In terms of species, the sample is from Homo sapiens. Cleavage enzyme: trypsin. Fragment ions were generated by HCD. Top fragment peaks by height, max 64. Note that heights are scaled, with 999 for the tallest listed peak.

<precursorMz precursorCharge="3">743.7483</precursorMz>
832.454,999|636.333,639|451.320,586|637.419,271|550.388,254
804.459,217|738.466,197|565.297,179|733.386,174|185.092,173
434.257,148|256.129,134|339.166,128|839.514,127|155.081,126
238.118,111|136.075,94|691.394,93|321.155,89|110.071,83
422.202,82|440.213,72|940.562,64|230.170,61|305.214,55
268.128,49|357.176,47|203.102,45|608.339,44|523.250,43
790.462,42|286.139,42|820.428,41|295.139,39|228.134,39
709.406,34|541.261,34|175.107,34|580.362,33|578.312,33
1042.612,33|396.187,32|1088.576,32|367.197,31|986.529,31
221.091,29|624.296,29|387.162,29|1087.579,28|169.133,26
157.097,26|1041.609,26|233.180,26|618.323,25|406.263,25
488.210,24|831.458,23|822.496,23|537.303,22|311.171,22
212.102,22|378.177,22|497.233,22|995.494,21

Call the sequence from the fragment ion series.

For the precursor at m/z 743.7483 in charge state 3+, the neutral mass is 2228.223 Da.

The y series is read from the C-terminus and starts from water plus a proton (19.018):
y1 451.320: +432.302 = K(+304.21)
y2 550.388: +99.068 = V
y3 637.419: +87.031 = S
y4 738.466: +101.047 = T
y5 839.514: +101.048 = T
y6 940.562: +101.048 = T
y7 1041.609: +101.047 = T
Taking the last y ion from MH+ leaves 1187.62 = a gap (residues unknown)

With a proton (1.007) as the starting point, the b ladder from the N-terminus reads:
b1 434.257: +433.250 = E with the terminal +304.21
b2 565.297: +131.040 = M
b3 636.333: +71.036 = A
b4 733.386: +97.053 = P
b5 832.454: +99.068 = V
b7 986.529: +154.075 = a gap that fits G + P (order open)
b8 1087.579: +101.050 = T

The complement of y 1041.609 lies 101.05 from b 1087.579: T

These singly charged ions give only part of the sequence: (+304.21)-EMAPV<154.075>TTTTTTSVK(+304.21).

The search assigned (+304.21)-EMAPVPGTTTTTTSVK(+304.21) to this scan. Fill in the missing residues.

Gap 154.075 -> PG (154.074)
Total: 2228.222 Da calculated, 2228.223 Da from the precursor.

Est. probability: 99%
Annotation:
- 155.081: int PG
- 175.107: int TT-CO
- 185.092: int TT-H2O
- 203.102: int TT
- 238.118: int PGT-H2O
- 256.129: int PGT
- 305.214: whole tag
- 357.176: int PGTT
- 406.263: a1+
- 434.257: b1+
- 451.320: y1+
- 537.303: a2+
- 550.388: y2+
- 565.297: b2+
- 608.339: a3+
- 618.323: b3-H2O+
- 636.333: b3+
- 637.419: y3+
- 733.386: b4+
- 738.466: y4+
- 804.459: a5+
- 822.496: y5-NH3+
- 832.454: b5+
- 839.514: y5+
- 940.562: y6+
- 986.529: b7+
- 1041.609: y7+
- 1042.612: y7+ iso1
- 1087.579: b8+
- 1088.576: b8+ iso1